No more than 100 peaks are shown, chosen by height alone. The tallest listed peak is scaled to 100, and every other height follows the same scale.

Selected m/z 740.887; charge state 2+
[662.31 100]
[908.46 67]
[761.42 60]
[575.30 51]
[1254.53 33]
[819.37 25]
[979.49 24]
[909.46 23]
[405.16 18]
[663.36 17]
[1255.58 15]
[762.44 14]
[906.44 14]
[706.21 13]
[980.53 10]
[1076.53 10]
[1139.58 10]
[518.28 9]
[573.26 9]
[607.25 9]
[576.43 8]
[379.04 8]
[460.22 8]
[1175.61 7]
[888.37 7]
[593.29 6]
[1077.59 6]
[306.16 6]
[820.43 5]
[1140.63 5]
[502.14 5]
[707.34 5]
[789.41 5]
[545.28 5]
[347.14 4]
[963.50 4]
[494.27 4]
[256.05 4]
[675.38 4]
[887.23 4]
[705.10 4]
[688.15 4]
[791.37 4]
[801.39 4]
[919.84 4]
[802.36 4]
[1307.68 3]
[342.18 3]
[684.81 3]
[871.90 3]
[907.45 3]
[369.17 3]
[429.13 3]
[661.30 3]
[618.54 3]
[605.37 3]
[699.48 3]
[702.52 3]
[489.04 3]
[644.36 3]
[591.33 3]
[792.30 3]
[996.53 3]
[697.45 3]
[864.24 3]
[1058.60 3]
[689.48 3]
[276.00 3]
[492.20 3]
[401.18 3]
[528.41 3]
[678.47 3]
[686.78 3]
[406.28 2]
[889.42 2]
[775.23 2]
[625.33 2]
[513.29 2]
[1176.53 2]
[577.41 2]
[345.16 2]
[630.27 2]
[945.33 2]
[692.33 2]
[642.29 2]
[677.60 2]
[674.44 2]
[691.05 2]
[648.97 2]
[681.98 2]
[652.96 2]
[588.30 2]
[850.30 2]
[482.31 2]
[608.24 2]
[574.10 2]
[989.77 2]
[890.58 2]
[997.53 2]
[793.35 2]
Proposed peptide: LIDC(cam)AFVSGIVMR, probability 99%
Elemental formula: C65H109N17O18S2 | Theoretical neutral mass: 1479.7578 Da | Share of listed intensity explained: 75% | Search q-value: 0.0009 | Order not shown by the fragments: M12-R13
Fragment annotation: 306.16 y2, 342.18 b3, 405.16 y3, 406.28 y3 isotope, 502.14 b4, 518.28 y4, 545.28 a5, 573.26 b5, 574.10 b5 isotope, 575.30 y5, 576.43 y5 isotope, 644.36 y6-18, 662.31 y6, 663.36 y6 isotope, 692.33 a6, 761.42 y7, 762.44 y7 isotope, 791.37 a7, 801.39 b7-18, 819.37 b7, 820.43 b7 isotope, 888.37 b8-18, 889.42 b8-18 isotope, 906.44 b8, 907.45 b8 isotope, 908.46 y8, 909.46 y8 isotope, 945.33 b9-18, 963.50 b9, 979.49 y9, 980.53 y9 isotope, 1058.60 b10-18, 1076.53 b10, 1077.59 b10 isotope, 1139.58 y10, 1140.63 y10 isotope, 1175.61 b11, 1176.53 b11 isotope, 1254.53 y11, 1255.58 y11 isotope

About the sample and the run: Sample conditions: organism: Lotmaria passim; material: extracellular polymeric substances with extracellular vesicles from promastigotes; time: late-log phase; extract: 100,000 x g ultracentrifugation pellet, in-gel trypsin digest. Digested with trypsin. The instrument was LTQ Orbitrap Velos, and the fragmentation method was CID. Fragment masses are of low resolution, good to about 0.5 m/z.